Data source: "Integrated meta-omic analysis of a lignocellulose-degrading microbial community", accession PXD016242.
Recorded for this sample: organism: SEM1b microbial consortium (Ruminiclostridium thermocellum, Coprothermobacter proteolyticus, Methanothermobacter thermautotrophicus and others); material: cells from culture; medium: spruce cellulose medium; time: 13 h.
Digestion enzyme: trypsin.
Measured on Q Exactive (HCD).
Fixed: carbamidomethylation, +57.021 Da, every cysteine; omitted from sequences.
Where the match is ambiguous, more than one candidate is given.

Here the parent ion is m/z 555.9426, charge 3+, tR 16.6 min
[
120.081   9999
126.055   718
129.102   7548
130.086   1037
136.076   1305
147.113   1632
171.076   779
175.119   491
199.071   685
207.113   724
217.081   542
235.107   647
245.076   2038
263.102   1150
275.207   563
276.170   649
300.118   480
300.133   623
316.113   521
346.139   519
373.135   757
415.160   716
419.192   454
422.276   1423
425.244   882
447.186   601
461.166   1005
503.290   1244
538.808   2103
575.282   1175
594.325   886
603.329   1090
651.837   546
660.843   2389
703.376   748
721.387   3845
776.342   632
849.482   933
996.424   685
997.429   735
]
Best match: (-17.03)-QSFDEAGVKPSDFKK
Conf.: near certain, 99%
Calculated mass: 1664.8046 Da
Precursor error: +0.8 ppm
Explained intensity: 89%
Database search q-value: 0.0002
Source protein: Phenylacetate--CoA ligase (Cthe_2792, A3DJ62)
Organism: Acetivibrio thermocellus
Identified fragments:
immonium F: 120.081
y1-H2O+: 129.102
y1-NH3+: 130.086
y1+: 147.113
a2+: 171.076
b2+: 199.071
int. SF-CO: 207.113
int. DE-CO: 217.081
int. SF: 235.107
int. DE: 245.076
int. FD: 263.102
y2+: 275.207
int. FK: 276.170
int. PSD: 300.118
int. DEA: 316.113
b3+: 346.139
int. DEAG: 373.135
y3+: 422.276
y7++: 425.244
int. PSDF: 447.186
b4+: 461.166
y9++: 503.290
y10++: 538.808
int. PSDFK: 575.282
y11-H2O++: 594.325
y11++: 603.329
y12-H2O++: 651.837
y12++: 660.843
y6-H2O+: 703.376
y6+: 721.387
y7+: 849.482